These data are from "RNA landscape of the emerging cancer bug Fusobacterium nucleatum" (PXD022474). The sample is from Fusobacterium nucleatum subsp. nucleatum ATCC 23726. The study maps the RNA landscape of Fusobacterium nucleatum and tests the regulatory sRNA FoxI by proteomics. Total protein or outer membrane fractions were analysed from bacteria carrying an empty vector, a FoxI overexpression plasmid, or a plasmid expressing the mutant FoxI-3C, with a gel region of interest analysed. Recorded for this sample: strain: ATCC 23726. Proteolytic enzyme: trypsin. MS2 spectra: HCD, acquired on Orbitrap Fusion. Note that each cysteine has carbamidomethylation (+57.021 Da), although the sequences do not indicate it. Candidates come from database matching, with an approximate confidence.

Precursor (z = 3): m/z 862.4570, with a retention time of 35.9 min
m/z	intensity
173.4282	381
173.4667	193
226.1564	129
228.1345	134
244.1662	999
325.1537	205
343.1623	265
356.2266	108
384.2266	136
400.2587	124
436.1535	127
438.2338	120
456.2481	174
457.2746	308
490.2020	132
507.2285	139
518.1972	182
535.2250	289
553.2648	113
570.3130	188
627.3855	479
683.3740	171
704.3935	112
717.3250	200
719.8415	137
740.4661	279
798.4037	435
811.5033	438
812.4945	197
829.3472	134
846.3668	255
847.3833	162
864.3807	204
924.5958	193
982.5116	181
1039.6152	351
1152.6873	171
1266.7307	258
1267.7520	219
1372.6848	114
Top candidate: SSM(+15.99)NVESIPTGSINLDIALGIGGVPK
Conf.: very high, 99%
Formula: C111H189N29O39S
Matched intensity: 62%
Bond coverage: 13 of 25
Protein: Protein RecA (recA, Q8RFY0)
Organism: Fusobacterium nucleatum
Neutral mass: 2584.349 Da
Residues the ladder does not order: S1-N4, E6-I8, P9-I13, G20-I21, G23-V24, P25-K26
Explained peaks: y2-H2O at 226.16, internal IN at 228.13, y2 at 244.17, internal NVE-H2O at 325.15, internal NVE at 343.16, y4 at 400.26, b4 at 436.15, internal INLD at 456.25, y5 at 457.27, a5 at 507.23, b5-NH3 at 518.20, b5 at 535.23, y7 at 627.39, y8 at 740.47, y9 at 811.50, b8-H2O at 846.37, b8 at 864.38, y10 at 924.60, y11 at 1039.62, y12 at 1152.69, y13 at 1266.73